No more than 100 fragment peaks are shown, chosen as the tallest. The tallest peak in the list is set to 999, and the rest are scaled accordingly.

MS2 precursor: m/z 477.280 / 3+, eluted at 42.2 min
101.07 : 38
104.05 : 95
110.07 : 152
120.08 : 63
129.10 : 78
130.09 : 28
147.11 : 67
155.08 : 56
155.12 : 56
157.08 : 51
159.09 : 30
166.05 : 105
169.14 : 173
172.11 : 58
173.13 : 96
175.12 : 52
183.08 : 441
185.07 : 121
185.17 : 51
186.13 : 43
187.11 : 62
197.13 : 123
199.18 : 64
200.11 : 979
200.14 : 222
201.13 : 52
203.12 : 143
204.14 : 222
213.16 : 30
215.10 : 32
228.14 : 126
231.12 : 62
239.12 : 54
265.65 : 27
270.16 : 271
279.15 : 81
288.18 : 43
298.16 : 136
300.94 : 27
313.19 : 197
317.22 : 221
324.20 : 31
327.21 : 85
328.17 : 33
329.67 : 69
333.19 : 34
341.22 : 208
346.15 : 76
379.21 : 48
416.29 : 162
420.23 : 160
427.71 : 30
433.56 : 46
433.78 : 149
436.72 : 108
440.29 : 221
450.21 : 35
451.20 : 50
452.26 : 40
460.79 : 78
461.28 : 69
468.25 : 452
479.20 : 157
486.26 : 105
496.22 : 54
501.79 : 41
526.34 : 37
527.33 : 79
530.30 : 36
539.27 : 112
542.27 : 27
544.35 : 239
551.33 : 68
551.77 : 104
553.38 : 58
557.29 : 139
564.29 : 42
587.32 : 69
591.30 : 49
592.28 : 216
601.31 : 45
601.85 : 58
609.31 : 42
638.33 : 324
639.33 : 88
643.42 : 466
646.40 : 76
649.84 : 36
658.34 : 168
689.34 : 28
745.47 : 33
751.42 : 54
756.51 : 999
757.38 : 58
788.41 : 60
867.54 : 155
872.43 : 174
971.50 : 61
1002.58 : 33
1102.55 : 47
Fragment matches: [(147.11, "y1+ +K"), (646.40, "y5+"), (745.47, "y6+ +V"), (1002.58, "y8+ +EQ"), (501.79, "y8++"), (551.33, "y9++ +V"), (601.85, "y10++ +T"), (228.14, "b2+ +(cam)-GL"), (129.10, "y1-H2O+"), (130.09, "y1-NH3+"), (527.33, "y4-H2O+"), (200.14, "a2+"), (101.07, "imm(Q)")]
Top candidate: (cam)-GLTVEQVTELRK (confidence 0.30)
Observed mass: 1428.818 Da

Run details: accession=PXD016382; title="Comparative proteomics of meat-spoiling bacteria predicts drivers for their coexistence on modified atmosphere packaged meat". The digestion used trypsin. The instrument in this experiment was Q Exactive HF-X; ions were fragmented by HCD.